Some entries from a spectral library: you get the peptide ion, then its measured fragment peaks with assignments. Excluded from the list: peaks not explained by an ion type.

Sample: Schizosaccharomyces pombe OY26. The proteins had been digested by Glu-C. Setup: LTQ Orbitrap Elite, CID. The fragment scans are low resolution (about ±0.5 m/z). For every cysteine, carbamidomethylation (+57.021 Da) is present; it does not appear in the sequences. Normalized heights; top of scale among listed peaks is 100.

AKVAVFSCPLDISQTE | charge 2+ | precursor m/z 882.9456
446.2	22	y4-H2O
464.3	13	y4
469.3	31	b5
616.4	25	b6
617.4	9	b6 M+1
703.5	22	b7
809.6	15	b15 2+
845.4	19	b8-H2O
846.4	10	b8-H2O M+1
902.5	38	y8
903.5	11	y8 M+1
1062.5	21	y9
1063.4	8	y9 M+1
1073.6	42	b10
1074.5	18	b10 M+1
1131.6	15	y10-H2O
1149.5	30	y10
1150.4	9	y10 M+1
1188.7	36	b11
1189.6	18	b11 M+1
1296.6	37	y11
1297.7	16	y11 M+1
1301.8	100	b12
1302.8	47	b12 M+1
1388.8	24	b13
1389.9	13	b13 M+1
1395.7	9	y12
1516.9	17	b14
1517.9	14	b14 M+1
Conf.: 99%

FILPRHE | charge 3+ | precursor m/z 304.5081
120.0	24	imm F
148.0	4	y1
227.1	6	b4-H2O 2+
233.1	28	a2
269.6	17	y4 2+
317.3	4	y5-H2O 2+
326.3	100	y5 2+
382.8	36	y6 2+ or b6 2+
538.2	17	y4
539.2	5	y4 M+1
Conf.: 99%

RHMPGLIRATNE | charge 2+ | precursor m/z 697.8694
277.1	48	b2-NH3
294.2	16	b2
408.2	14	b3-NH3
425.1	24	b3
551.3	16	y10 2+ or a5
567.3	40	b10 2+
624.3	39	b11 2+
805.4	31	b7
806.5	17	b7 M+1
953.5	14	y9-NH3
970.5	100	y9
971.4	49	y9 M+1
1083.5	14	y10-H2O
1101.6	47	y10
1238.6	52	y11
1239.6	41	y11 M+1
Conf.: 99%

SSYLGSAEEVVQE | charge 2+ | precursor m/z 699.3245
258.1	25	y2-H2O
375.4	25	y3
603.2	29	y5
666.4	26	b7
732.5	20	y6
795.5	23	b8
803.4	29	y7
924.5	53	b9
947.4	44	y9
1023.6	56	b10
1060.7	21	y10
1122.6	100	b11
1250.8	40	b12
Conf.: 99%